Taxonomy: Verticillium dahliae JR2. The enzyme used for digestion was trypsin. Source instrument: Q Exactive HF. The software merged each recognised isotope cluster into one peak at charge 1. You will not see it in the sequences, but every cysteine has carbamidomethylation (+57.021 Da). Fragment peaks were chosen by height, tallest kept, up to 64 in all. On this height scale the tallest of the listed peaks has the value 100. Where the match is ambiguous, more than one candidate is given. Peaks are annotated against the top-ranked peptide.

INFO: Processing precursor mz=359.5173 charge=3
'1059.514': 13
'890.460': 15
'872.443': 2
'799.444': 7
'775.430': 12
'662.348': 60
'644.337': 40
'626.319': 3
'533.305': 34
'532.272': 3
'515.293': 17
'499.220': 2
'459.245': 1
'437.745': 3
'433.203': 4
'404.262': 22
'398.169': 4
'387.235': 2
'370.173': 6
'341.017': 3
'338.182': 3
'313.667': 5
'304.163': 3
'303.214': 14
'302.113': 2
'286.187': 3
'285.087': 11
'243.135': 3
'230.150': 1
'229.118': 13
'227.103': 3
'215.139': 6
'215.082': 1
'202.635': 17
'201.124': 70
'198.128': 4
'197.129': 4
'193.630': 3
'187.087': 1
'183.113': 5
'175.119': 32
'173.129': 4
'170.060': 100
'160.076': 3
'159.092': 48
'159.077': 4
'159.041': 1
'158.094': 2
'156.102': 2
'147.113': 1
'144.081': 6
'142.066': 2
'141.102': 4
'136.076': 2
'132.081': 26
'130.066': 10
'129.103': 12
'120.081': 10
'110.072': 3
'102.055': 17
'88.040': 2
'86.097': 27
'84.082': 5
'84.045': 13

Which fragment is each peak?
175.119 is y1, 303.214 is y2, 404.262 is y3, 202.635 is y3++, 533.305 is y4, 662.348 is y5, 775.430 is y6, 890.460 is y7, 302.113 is b2, 158.094 is y1-NH3, 286.187 is y2-NH3, 387.235 is y3-NH3, 193.630 is y3-H2O++, 515.293 is y4-H2O, 644.337 is y5-H2O, 872.443 is y7-H2O, 201.124 is internal-DL-CO, 215.139 is internal-LE-CO, 229.118 is internal-DL, 230.150 is internal-TK, 243.135 is internal-LE, 84.045 is immonium E-H2O, 84.082 is immonium K-NH3, 86.097 is immonium L/I, 88.040 is immonium D, 102.055 is immonium E, 159.092 is immonium W

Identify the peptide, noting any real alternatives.
1. WDLEETKR [0.99]

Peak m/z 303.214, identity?
mz=303.214; ion=y2; description=the last 2 residues (KR), charge 1+